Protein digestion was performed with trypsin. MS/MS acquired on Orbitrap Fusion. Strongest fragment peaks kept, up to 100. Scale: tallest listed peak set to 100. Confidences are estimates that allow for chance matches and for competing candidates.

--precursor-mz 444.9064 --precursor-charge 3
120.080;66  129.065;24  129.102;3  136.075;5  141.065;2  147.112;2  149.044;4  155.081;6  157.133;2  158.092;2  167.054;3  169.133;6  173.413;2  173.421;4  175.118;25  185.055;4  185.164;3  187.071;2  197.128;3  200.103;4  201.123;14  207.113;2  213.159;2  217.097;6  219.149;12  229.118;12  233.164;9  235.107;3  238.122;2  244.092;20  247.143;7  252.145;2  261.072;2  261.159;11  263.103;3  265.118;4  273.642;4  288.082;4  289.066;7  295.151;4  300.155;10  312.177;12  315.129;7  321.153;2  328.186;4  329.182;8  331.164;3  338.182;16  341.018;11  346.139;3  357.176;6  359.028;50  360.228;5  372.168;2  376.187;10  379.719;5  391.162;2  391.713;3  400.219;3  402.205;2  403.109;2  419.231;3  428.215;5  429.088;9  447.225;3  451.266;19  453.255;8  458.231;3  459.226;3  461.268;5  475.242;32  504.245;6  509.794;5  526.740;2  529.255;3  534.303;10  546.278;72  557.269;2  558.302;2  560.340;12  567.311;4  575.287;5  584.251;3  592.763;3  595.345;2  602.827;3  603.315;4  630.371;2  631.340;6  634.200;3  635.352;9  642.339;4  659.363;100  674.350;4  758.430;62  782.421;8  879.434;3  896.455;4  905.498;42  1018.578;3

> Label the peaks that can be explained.
175.118 y1, 312.177 y2, 475.242 y3, 238.122 y3 2+, 546.278 y4, 273.642 y4 2+, 659.363 y5, 758.430 y6, 379.719 y6 2+, 905.498 y7, 453.255 y7 2+, 1018.578 y8, 509.794 y8 2+, 567.311 y9 2+, 602.827 y10 2+, 631.340 y11 2+, 129.065 b2, 200.103 b3, 315.129 b4, 428.215 b5, 575.287 b6, 674.350 b7, 158.092 y1-NH3, 295.151 y2-NH3, 529.255 y4-NH3, 642.339 y5-NH3, 558.302 y9-H2O 2+, 557.269 b6-H2O, 400.219 a5, 185.164 internal VL-CO, 187.071 internal AD, 201.123 internal DL-CO, 207.113 internal AY-CO, 213.159 internal VL, 219.149 internal FV-CO, 229.118 internal DL, 233.164 internal LF-CO, 235.107 internal AY, 244.092 internal GAD, 247.143 internal FV, 261.159 internal LF, 300.155 internal ADL, 357.176 internal GADL, 360.228 internal LFV, 372.168 internal AYH, 376.187 internal DLF, 447.225 internal ADLF, 120.080 F immonium, 136.075 Y immonium

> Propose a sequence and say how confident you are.
  AGADLFVLAYHR: confident, 99%

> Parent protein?
dTDP-glucose 4,6-dehydratase (rfbB, A0A3E2VRS6, Enterocloster citroniae), residues 158 to 169; it is shared, with other genes numbering 1.

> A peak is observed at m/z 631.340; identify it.
The signal at m/z 631.340 is annotated y11 2+: the last 11 residues (GADLFVLAYHR), charge 2+.